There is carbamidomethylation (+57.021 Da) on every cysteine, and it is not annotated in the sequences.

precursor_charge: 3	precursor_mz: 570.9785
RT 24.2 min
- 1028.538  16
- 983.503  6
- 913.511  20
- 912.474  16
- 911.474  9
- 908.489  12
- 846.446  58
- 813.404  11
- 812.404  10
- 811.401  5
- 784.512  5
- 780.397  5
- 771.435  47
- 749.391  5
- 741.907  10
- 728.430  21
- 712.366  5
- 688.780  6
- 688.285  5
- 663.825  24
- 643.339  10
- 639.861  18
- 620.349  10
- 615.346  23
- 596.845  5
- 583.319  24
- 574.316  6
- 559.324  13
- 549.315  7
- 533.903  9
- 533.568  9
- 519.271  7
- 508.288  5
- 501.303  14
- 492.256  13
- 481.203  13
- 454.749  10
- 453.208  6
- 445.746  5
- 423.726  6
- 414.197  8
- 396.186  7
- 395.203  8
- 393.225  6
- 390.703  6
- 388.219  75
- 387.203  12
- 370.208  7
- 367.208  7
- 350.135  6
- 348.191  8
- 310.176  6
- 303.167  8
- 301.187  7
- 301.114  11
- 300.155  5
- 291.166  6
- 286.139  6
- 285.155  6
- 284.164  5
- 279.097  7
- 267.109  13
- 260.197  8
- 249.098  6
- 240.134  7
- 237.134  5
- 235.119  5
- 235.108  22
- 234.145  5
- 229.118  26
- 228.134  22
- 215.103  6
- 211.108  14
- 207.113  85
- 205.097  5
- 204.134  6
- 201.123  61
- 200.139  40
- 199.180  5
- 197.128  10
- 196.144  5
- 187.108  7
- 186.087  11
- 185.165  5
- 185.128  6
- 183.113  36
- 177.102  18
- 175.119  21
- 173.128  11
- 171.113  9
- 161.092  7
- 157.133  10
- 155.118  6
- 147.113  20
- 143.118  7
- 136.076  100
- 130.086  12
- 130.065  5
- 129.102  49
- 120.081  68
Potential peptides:
1) EVGFIGTVHPELERK (0.99)
Modifications: none | Monoisotopic mass: 1709.9101 Da | Matched intensity: 27% | Bond coverage: 8 of 14 | Precursor neutral mass: 1709.914 Da | Order taken from the database: E1-V2, G6-V8, E11-R14
Fragment assignments:
| m/z | ion |
|---|---|
| 120.08 | imm. F |
| 129.10 | y1-H2O |
| 130.09 | y1-NH3 |
| 147.11 | y1 |
| 201.12 | a2 |
| 211.11 | b2-H2O |
| 229.12 | b2 |
| 286.14 | b3 |
| 395.20 | GTVH internal |
| 445.75 | y7-H2O(2+) |
| 454.75 | y7(2+) |
| 519.27 | b10(2+) |
| 574.32 | y10-H2O(2+) |
| 583.32 | y10(2+) |
| 639.86 | y11(2+) |
| 741.91 | y13(2+) |
| 771.44 | y6 |
| 908.49 | y7 |

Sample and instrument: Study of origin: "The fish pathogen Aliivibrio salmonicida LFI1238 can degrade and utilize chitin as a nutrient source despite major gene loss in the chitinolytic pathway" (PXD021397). Species sampled: Aliivibrio salmonicida LFI1238. The digestion used trypsin. The peptide ions were fragmented by HCD; the mass spectrometer was Q Exactive.